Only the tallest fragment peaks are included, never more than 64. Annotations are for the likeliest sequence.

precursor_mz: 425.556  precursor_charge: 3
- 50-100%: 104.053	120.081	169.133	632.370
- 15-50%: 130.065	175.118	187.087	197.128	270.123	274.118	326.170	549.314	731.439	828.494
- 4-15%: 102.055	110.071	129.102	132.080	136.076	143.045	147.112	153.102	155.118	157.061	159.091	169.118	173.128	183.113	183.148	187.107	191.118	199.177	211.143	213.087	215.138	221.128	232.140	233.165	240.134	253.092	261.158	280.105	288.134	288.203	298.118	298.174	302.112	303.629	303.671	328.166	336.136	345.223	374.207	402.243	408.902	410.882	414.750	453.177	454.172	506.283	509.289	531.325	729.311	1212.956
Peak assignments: y1 175.118; y2 232.140; y3 345.223; y4 531.325; y5 632.370; y6 731.439; y7 828.494; y7++ 414.750; b2-H2O 298.118; a1 102.055; a2 288.134; PVT internal 298.174; MPV internal 328.166; immonium M 104.053; immonium W 159.091
First choice: EWMPVTK[+58.0055]LGR 0.75; or other 0.25
Measured neutral mass: 1273.646 Da

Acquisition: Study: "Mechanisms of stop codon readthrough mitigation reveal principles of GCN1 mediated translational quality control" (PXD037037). Species in the dataset: Caenorhabditis elegans and Homo sapiens. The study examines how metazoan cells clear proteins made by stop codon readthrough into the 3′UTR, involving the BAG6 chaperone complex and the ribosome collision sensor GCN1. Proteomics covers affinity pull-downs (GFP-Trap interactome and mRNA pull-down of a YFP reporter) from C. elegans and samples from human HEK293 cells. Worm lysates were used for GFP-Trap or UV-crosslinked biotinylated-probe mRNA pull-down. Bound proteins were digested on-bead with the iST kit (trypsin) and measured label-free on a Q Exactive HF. Enzyme used for proteolysis: trypsin. MS/MS on Q Exactive HF, fragmentation by HCD.